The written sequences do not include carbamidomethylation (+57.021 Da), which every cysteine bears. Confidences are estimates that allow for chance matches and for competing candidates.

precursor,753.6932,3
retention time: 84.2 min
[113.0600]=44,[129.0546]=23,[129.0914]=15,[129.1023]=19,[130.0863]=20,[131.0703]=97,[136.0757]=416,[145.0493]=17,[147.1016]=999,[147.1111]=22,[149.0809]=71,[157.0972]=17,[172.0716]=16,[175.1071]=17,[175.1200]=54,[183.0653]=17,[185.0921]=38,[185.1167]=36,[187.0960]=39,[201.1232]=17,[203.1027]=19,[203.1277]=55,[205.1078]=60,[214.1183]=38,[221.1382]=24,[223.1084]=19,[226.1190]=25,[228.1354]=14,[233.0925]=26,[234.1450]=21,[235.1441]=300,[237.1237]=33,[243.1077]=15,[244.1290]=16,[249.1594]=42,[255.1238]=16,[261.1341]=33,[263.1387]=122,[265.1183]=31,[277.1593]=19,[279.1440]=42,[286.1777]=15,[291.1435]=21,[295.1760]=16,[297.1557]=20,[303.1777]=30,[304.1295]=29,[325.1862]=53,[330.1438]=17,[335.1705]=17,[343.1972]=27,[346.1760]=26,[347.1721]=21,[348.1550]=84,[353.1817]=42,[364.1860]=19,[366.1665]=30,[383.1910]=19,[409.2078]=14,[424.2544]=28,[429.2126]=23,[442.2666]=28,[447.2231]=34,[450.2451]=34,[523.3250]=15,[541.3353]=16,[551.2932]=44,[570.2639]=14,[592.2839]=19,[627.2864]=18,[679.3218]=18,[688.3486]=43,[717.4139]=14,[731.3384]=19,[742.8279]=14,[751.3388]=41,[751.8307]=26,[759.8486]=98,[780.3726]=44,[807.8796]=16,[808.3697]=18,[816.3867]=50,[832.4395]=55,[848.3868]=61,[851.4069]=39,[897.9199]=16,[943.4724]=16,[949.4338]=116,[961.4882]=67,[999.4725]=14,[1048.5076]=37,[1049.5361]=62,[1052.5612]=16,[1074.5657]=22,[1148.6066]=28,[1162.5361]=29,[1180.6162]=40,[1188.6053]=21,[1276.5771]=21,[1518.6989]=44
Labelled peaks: [(175.1200, "y1 +R"), (303.1777, "y2 +Q"), (450.2451, "y3 +F"), (551.2932, "y4 +T"), (688.3486, "y5 +H"), (848.3868, "y6 +C"), (949.4338, "y7 +T"), (1048.5076, "y8 +V"), (1162.5361, "y9 +N"), (1276.5771, "y10 +N"), (731.3384, "y13^2 +GGA"), (1518.6989, "y14 +G"), (759.8486, "y14^2"), (816.3867, "y15^2 +I"), (897.9199, "y16^2 +Y"), (263.1387, "b2 +YV"), (364.1860, "b3 +T"), (751.3388, "y14-17^2"), (807.8796, "y15-17^2"), (346.1760, "b3-18"), (447.2231, "b4-18"), (235.1441, "a2"), (172.0716, "int(GGG)"), (228.1354, "int(IGG)"), (243.1077, "int(GAN)"), (348.1550, "int(TTY-18)"), (366.1665, "int(TTY)"), (136.0757, "imm(Y)")]
Possible identities:
- YVTTYIGGGANNVTCHTFQR	near certain
Calculated mass: 2258.0539 Da
Mass error: +1.7 ppm
Explained intensity: 38%
Backbone bonds with an ion: 16 of 19
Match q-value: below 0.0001
Source protein: Uncharacterized protein (CHLRE_02g091900v5, A0A2K3E1D8)
Position in protein: 142-161
Protein's organism: Chlamydomonas reinhardtii
Measured neutral mass: 2258.058 Da
Stretches of unproven order: Y1-V2, G8-A10

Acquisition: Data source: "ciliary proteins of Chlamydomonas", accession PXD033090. Sample origin: Chlamydomonas reinhardtii. Experimental condition: strain: 21gr (CC-1690, mt+); genotype: wild type; material: cilia. Cleaved with trypsin. Note that the data were acquired on Q Exactive HF with HCD fragmentation.